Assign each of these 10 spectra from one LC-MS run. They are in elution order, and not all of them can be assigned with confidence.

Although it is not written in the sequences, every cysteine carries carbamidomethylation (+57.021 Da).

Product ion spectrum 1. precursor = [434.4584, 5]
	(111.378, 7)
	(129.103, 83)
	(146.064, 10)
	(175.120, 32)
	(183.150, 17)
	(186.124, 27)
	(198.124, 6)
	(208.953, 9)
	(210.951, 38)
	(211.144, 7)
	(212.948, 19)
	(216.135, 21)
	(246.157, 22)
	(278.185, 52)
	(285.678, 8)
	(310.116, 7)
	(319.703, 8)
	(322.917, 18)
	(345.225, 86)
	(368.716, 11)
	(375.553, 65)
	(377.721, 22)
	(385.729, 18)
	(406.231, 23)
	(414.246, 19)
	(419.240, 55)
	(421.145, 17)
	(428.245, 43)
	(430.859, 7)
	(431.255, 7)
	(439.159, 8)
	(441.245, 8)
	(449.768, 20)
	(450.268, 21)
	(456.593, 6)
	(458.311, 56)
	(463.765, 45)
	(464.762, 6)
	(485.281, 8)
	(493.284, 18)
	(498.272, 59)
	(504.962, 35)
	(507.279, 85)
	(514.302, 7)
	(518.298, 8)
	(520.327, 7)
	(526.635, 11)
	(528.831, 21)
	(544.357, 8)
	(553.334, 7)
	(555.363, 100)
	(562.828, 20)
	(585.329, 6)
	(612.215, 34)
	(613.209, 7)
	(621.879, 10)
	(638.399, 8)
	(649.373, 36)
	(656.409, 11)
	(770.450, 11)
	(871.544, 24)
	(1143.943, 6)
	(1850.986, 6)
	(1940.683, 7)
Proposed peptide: RRTGVPSTASVGKSKTPLVAR [secure]
Labelled peaks: 175.12 [y1]; 246.16 [y2]; 345.23 [y3]; 458.31 [y4]; 555.36 [y5]; 278.19 [y5^2]; 656.41 [y6]; 871.54 [y8]; 528.83 [y10^2]; 621.88 [y12^2]; 285.68 [b5^2]; 377.72 [b7^2]; 428.25 [b8^2]; 463.77 [b9^2]; 507.28 [b10^2]; 585.33 [b12^2]; 649.37 [b13^2]; 504.96 [b15^3]; 638.40 [y6-H2O]; 319.70 [y6-H2O^2]; 368.72 [b7-H2O^2]; 419.24 [b8-H2O^2]; 498.27 [b10-H2O^2]; 430.86 [parent-H2O^5]; 183.15 [internal PL-CO]; 186.12 [internal GK]; 198.12 [internal KS-H2O]; 211.14 [internal PL]; 216.14 [internal KS]; 414.25 [internal RTGV]

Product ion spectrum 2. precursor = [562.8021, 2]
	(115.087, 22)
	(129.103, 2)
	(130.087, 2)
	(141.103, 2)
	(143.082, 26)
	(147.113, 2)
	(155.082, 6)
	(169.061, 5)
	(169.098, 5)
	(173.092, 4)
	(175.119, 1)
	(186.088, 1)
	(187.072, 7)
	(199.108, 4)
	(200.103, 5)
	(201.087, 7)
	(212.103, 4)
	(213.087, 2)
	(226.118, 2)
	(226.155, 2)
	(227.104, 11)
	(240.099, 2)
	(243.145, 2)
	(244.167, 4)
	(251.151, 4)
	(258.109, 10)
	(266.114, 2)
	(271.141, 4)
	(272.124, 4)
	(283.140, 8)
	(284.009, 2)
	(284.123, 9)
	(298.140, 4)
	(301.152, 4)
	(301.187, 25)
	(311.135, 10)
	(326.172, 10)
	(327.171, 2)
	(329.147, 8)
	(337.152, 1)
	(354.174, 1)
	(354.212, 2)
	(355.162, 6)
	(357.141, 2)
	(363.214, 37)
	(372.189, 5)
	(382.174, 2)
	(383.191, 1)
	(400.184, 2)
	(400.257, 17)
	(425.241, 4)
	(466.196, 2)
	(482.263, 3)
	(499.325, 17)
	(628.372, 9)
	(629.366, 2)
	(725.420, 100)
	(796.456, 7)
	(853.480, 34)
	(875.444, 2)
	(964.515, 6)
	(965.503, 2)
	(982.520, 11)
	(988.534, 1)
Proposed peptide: AAEGAPEVVGPK [secure]
Labelled peaks: 147.11 [y1]; 244.17 [y2]; 301.19 [y3]; 400.26 [y4]; 499.33 [y5]; 628.37 [y6]; 725.42 [y7]; 363.21 [y7^2]; 796.46 [y8]; 853.48 [y9]; 982.52 [y10]; 143.08 [b2]; 272.12 [b3]; 329.15 [b4]; 400.18 [b5]; 129.10 [y1-H2O]; 130.09 [y1-NH3]; 226.16 [y2-H2O]; 354.21 [y7-H2O^2]; 964.52 [y10-H2O]; 965.50 [y10-NH3]; 311.14 [b4-H2O]; 382.17 [b5-H2O]; 115.09 [a2]; 301.15 [a4]; 372.19 [a5]; 141.10 [internal AP-CO]; 155.08 [internal GP]; 169.06 [internal EG-H2O]; 169.10 [internal AP]; 173.09 [internal AE-CO]; 187.07 [internal EG]; 199.11 [internal PE-CO]; 201.09 [internal AE]; 226.12 [internal GAP]; 227.10 [internal PE]; 240.10 [internal AEG-H2O]; 258.11 [internal AEG]; 298.14 [internal APE]; 326.17 [internal PEV]; 355.16 [internal EGAP]; 425.24 [internal PEVV]; 482.26 [internal PEVVG]

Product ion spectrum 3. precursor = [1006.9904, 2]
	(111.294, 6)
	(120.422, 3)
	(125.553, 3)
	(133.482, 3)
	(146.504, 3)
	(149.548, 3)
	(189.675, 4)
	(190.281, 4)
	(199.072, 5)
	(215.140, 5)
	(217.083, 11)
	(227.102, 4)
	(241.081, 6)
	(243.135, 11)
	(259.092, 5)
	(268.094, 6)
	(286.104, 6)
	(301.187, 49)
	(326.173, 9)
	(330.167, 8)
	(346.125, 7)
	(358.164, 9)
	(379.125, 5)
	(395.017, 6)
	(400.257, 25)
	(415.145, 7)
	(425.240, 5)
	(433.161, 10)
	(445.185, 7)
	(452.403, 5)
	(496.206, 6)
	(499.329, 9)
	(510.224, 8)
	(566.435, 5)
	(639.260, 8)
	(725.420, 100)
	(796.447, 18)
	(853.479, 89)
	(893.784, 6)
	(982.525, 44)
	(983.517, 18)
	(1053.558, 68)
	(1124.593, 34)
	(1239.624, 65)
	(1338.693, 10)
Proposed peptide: LESSEEVDAAEGAPEVVGPK [secure]
Labelled peaks: 301.19 [y3]; 400.26 [y4]; 499.33 [y5]; 725.42 [y7]; 853.48 [y9]; 982.53 [y10]; 1053.56 [y11]; 1124.59 [y12]; 1239.62 [y13]; 1338.69 [y14]; 243.14 [b2]; 330.17 [b3]; 215.14 [a2]; 199.07 [internal ES-H2O]; 217.08 [internal ES]; 227.10 [internal PE]; 241.08 [internal EE-H2O]; 259.09 [internal EE]; 326.17 [internal PEV]; 346.13 [internal SEE]; 358.16 [internal EEV]; 425.24 [internal PEVV]; 433.16 [internal ESSE]

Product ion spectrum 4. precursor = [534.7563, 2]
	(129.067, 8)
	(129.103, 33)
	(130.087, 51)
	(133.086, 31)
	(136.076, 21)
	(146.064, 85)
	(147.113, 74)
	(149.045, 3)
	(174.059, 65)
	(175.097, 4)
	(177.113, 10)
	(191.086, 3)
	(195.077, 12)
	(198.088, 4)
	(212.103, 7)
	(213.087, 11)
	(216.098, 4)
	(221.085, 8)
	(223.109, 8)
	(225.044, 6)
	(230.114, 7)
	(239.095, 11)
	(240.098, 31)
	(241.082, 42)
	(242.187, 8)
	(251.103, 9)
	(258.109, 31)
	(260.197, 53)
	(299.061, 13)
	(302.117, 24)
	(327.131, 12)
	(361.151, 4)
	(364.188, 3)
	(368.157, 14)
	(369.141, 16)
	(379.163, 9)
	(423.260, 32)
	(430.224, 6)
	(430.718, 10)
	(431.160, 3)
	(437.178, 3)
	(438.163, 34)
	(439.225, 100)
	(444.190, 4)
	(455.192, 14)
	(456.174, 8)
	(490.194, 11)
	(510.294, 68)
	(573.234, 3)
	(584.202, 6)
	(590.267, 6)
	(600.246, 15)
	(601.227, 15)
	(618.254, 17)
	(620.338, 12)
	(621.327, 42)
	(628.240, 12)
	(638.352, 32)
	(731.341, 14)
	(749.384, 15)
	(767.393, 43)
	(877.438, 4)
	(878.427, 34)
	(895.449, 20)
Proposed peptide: [+42.0106]-MQEQSYLK [secure]
Labelled peaks: 147.11 [y1]; 260.20 [y2]; 423.26 [y3]; 510.29 [y4]; 638.35 [y5]; 767.39 [y6]; 895.45 [y7]; 174.06 [b1]; 302.12 [b2]; 431.16 [b3]; 129.10 [y1-H2O]; 130.09 [y1-NH3]; 242.19 [y2-H2O]; 620.34 [y5-H2O]; 621.33 [y5-NH3]; 749.38 [y6-H2O]; 877.44 [y7-H2O]; 878.43 [y7-NH3]; 439.23 [y7-H2O^2]; 628.24 [b5-H2O]; 146.06 [a1]; 198.09 [internal QS-H2O]; 216.10 [internal QS]; 223.11 [internal SY-CO]; 230.11 [internal QE-CO]; 240.10 [internal QE-H2O]; 251.10 [internal SY]; 258.11 [internal QE]; 361.15 [internal QSY-H2O]; 364.19 [internal SYL]; 379.16 [internal QSY]; 136.08 [immonium Y]

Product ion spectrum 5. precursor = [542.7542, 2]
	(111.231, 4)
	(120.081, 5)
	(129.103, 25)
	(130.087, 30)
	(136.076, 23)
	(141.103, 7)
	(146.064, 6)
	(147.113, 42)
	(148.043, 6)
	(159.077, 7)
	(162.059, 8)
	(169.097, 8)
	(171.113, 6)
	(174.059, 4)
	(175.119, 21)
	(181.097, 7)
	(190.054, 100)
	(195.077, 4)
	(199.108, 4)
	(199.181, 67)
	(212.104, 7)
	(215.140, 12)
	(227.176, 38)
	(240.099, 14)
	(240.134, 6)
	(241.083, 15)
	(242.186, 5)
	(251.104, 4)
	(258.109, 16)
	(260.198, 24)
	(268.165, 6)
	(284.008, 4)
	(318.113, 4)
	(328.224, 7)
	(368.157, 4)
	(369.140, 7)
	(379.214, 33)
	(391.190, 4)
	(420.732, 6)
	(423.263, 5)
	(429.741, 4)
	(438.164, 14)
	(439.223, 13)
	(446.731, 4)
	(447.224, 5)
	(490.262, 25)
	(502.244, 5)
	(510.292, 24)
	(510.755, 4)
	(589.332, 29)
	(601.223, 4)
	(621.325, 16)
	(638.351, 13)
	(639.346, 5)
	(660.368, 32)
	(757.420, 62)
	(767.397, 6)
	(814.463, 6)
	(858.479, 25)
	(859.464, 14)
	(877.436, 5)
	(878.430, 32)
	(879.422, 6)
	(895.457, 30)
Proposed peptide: [+42.0106]-M[+15.9949]QEQSYLK [secure]
Labelled peaks: 147.11 [y1]; 260.20 [y2]; 423.26 [y3]; 510.29 [y4]; 638.35 [y5]; 767.40 [y6]; 895.46 [y7]; 190.05 [b1]; 318.11 [b2]; 129.10 [y1-H2O]; 130.09 [y1-NH3]; 242.19 [y2-H2O]; 621.33 [y5-NH3]; 877.44 [y7-H2O]; 878.43 [y7-NH3]; 439.22 [y7-H2O^2]; 162.06 [a1]; 510.76 [parent-CH4SO^2]; 136.08 [immonium Y]

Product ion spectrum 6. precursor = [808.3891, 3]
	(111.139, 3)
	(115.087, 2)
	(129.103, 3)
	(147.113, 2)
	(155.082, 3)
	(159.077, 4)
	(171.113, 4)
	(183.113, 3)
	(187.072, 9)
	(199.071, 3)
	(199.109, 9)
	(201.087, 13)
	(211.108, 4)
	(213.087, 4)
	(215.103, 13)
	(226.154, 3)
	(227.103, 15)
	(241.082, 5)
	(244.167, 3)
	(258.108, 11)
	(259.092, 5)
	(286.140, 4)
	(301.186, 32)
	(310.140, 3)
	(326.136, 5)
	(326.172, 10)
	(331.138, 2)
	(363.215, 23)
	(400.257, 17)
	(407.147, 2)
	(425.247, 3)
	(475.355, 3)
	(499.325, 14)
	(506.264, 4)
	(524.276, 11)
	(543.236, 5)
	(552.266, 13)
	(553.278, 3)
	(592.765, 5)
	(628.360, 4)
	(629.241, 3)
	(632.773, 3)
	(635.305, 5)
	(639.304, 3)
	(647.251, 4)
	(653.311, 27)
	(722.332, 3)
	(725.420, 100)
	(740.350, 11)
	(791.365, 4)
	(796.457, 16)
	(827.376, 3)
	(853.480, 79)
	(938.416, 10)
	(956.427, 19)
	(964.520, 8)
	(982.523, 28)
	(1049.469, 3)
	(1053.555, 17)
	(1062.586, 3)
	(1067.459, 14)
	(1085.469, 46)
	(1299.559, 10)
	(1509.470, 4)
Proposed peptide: TPPDLESSEEVDAAEGAPEVVGPK [secure]
Labelled peaks: 147.11 [y1]; 244.17 [y2]; 301.19 [y3]; 400.26 [y4]; 499.33 [y5]; 628.36 [y6]; 725.42 [y7]; 363.22 [y7^2]; 796.46 [y8]; 853.48 [y9]; 982.52 [y10]; 1053.56 [y11]; 199.11 [b2]; 524.28 [b5]; 653.31 [b6]; 740.35 [b7]; 827.38 [b8]; 956.43 [b9]; 1085.47 [b10]; 1299.56 [b12]; 129.10 [y1-H2O]; 226.15 [y2-H2O]; 964.52 [y10-H2O]; 506.26 [b5-H2O]; 635.31 [b6-H2O]; 722.33 [b7-H2O]; 938.42 [b9-H2O]; 1067.46 [b10-H2O]; 171.11 [a2]; 155.08 [internal GP]; 159.08 [internal DA-CO]; 187.07 [internal DA]; 201.09 [internal AE]; 213.09 [internal PD]; 215.10 [internal VD]; 227.10 [internal PE]; 241.08 [internal EE-H2O]; 258.11 [internal DAA]; 259.09 [internal EE]; 286.14 [internal VDA]; 310.14 [internal PPD]; 326.17 [internal PDL]; 552.27 [internal PPDLE]; 639.30 [internal PPDLES]

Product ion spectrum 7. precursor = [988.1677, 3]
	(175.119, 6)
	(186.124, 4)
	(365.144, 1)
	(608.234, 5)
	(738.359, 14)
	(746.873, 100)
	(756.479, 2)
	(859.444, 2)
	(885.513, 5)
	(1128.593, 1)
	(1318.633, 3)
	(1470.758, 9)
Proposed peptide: [+42.0106]-KLPSMPAAEEMHKNVEQDELQQVIR [uncertain]
Labelled peaks: 175.12 [y1]; 756.48 [y6]; 885.51 [y7]; 1128.59 [y9]; 1470.76 [y12]; 746.87 [b13^2]; 859.44 [y14-H2O^2]; 738.36 [b13-NH3^2]

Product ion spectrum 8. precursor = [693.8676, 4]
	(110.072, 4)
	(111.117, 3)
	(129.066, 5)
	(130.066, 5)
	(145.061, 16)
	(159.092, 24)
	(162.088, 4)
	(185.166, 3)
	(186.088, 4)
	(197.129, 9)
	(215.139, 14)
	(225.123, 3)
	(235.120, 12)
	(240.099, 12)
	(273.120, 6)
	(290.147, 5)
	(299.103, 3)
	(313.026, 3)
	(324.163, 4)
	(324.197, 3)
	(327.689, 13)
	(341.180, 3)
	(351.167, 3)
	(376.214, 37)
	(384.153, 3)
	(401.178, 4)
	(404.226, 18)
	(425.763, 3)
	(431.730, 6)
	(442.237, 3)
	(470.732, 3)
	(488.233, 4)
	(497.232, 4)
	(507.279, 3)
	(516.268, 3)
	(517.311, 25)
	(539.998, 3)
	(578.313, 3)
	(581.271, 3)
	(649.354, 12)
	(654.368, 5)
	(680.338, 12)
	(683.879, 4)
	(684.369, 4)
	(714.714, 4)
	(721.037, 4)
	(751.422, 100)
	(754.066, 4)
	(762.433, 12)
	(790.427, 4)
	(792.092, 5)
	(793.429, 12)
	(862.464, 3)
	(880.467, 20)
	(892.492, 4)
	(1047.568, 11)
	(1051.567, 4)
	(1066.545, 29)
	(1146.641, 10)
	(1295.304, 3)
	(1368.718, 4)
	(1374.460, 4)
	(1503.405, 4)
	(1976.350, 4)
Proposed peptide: SGQQLVEQSHVVLSTLWEPHITQR [probable]
Labelled peaks: 404.23 [y3]; 517.31 [y4]; 654.37 [y5]; 327.69 [y5^2]; 751.42 [y6]; 376.21 [y6^2]; 880.47 [y7]; 1066.55 [y8]; 790.43 [y13^2]; 145.06 [b2]; 273.12 [b3]; 401.18 [b4]; 862.46 [y7-H2O]; 431.73 [y7-H2O^2]; 384.15 [b4-NH3]; 497.23 [b5-NH3]; 186.09 [internal GQ]; 197.13 [internal TL-H2O]; 215.14 [internal TL]; 235.12 [internal PH]; 110.07 [immonium H]; 159.09 [immonium W]

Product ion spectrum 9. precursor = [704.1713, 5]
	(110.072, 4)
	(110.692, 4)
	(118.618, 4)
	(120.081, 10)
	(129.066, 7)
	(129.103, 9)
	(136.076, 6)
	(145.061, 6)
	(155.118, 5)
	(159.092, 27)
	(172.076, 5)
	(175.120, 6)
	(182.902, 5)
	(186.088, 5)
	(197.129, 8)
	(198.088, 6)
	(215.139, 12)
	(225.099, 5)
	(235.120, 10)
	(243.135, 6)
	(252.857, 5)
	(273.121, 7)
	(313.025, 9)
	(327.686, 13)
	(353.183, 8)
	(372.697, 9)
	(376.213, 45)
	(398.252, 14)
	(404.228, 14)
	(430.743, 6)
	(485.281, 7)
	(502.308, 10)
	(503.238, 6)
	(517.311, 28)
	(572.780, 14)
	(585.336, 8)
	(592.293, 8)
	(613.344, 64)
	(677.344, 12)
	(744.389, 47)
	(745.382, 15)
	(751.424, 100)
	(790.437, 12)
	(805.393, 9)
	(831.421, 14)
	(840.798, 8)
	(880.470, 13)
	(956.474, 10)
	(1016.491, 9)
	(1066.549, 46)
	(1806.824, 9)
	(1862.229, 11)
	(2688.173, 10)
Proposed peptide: RLQSQMSGQQLVEQSHVVLSTLWEPHITQR isolated at M+1 [probable]
Labelled peaks: 175.12 [y1]; 404.23 [y3]; 517.31 [y4]; 327.69 [y5^2]; 751.42 [y6]; 376.21 [y6^2]; 880.47 [y7]; 1066.55 [y8]; 790.44 [y13^2]; 398.25 [b3]; 485.28 [b4]; 613.34 [b5]; 744.39 [b6]; 372.70 [b6^2]; 831.42 [b7]; 1016.49 [b9]; 572.78 [b10^2]; 145.06 [internal SG]; 186.09 [internal GQ]; 197.13 [internal TL-H2O]; 215.14 [internal TL]; 225.10 [internal SH]; 235.12 [internal PH]; 273.12 [internal SGQ]; 110.07 [immonium H]; 159.09 [immonium W]

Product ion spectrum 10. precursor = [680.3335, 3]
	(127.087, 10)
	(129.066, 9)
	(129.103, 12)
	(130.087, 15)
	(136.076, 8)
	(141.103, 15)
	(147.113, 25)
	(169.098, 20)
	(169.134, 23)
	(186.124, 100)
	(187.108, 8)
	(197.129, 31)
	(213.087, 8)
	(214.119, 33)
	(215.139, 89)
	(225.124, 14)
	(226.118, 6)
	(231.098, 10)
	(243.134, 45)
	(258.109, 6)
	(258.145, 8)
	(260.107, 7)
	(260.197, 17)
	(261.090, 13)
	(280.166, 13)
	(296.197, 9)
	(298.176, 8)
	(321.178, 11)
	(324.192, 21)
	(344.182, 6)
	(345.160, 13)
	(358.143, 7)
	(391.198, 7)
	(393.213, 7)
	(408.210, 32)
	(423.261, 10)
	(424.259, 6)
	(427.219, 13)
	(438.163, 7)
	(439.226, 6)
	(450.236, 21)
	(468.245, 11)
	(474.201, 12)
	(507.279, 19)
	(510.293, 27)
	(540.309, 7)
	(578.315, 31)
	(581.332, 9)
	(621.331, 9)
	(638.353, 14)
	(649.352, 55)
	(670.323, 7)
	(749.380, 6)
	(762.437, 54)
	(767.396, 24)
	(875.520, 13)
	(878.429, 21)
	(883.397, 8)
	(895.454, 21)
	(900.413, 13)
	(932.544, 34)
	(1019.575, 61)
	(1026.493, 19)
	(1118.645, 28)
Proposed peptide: NVMEPVTELMQEQSYLK [secure]
Labelled peaks: 147.11 [y1]; 260.20 [y2]; 423.26 [y3]; 510.29 [y4]; 638.35 [y5]; 767.40 [y6]; 895.45 [y7]; 1026.49 [y8]; 214.12 [b2]; 345.16 [b3]; 474.20 [b4]; 670.32 [b6]; 900.41 [b8]; 129.10 [y1-H2O]; 130.09 [y1-NH3]; 621.33 [y5-NH3]; 749.38 [y6-H2O]; 878.43 [y7-NH3]; 439.23 [y7-H2O^2]; 883.40 [b8-NH3]; 186.12 [a2]; 280.17 [internal PVT-H2O]; 298.18 [internal PVT]; 344.18 [internal TEL]; 358.14 [internal MEP]; 427.22 [internal EPVT]; 136.08 [immonium Y]
Probably mixed in: EIVSGLLAAVSSSK, charge 2, m/z 680.89; its peaks: 243.13 [b2]; 321.18 [y3]; 408.21 [y4]; 507.28 [y5]; 578.32 [y6]; 649.35 [y7]; 762.44 [y8]; 875.52 [y9]; 932.54 [y10]; 1019.58 [y11]; 1118.65 [y12]

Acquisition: Taxon: Homo sapiens. Fragmentation | HCD.